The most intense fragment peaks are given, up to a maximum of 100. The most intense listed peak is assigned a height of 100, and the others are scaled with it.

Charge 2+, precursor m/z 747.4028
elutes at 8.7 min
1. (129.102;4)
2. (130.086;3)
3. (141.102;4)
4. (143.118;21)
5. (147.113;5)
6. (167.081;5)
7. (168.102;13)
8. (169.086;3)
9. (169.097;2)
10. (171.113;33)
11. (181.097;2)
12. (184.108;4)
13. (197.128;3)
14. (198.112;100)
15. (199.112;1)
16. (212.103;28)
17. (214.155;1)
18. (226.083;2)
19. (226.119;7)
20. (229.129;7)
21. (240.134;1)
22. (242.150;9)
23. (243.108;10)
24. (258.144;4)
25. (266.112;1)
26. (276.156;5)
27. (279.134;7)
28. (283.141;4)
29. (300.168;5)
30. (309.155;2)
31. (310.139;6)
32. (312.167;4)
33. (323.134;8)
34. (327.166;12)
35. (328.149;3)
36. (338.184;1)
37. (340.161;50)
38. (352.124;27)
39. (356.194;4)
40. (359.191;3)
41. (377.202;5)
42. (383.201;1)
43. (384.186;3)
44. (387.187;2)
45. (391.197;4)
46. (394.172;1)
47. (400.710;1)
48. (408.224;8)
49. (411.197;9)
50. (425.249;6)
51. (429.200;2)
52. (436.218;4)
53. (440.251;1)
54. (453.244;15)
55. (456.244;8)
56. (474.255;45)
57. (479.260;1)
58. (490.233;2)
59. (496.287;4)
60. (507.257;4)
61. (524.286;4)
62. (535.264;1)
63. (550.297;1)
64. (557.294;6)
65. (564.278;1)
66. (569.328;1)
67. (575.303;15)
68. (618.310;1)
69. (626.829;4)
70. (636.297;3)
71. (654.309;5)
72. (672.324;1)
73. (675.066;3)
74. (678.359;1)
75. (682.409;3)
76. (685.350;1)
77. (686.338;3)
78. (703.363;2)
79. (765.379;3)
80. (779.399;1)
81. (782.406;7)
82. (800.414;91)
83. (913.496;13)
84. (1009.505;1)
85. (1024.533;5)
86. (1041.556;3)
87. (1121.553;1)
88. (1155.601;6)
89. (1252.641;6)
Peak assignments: y1-H2O 129.102; y1-NH3 130.086; internal AP-CO 141.102; a2 143.118; y1 147.113; internal AP 169.097; b2 171.113; internal PN-CO 184.108; internal PN 212.103; a3 214.155; internal PQ 226.119; b3 242.150; internal NQ 243.108; y2-H2O 258.144; y2 276.156; internal APN 283.141; internal PQT-H2O 309.155; internal PTE-H2O 310.139; internal PQT 327.166; internal PTE 328.149; internal PNQ 340.161; internal NQL 356.194; y3-H2O 359.191; y3 377.202; y7²⁺ 400.710; internal APNQ 411.197; a5 425.249; internal TPTE 429.200; b5-NH3 436.218; internal LPQT 440.251; b5 453.244; y4-H2O 456.244; y4 474.255; internal PNQLP 550.297; y5-H2O 557.294; b6-NH3 564.278; y5 575.303; y11-NH3²⁺ 618.310; y11²⁺ 626.829; internal PQTPTE 654.309; internal PNQLPQ 678.359; y6-H2O 685.350; y6-NH3 686.338; y6 703.363; y7-H2O 782.406; y7 800.414; y8 913.496; y9-NH3 1024.533; y9 1041.556; y10 1155.601; y11 1252.641
Peptide: AVAPNQLPQTPTEK
Assignment confidence: near certain
Modified residues: none
Calculated mass: 1492.7886 Da
Precursor error: +1.7 ppm
Bond coverage: 12 of 13
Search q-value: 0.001
Peptide ends: one end was not made by the enzyme
Stretches of unproven order: A1-V2

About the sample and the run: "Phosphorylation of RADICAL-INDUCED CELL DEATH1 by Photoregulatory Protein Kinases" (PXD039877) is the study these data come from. The material is from Arabidopsis thaliana. Sample details: material: recombinant GST-RCD1 protein; treatment: in vitro kinase assay with GST-PPK1; extract: TiO2 phosphopeptide enrichment. Cleaved with trypsin. Mass spectrometer Q Exactive HF, fragmentation HCD.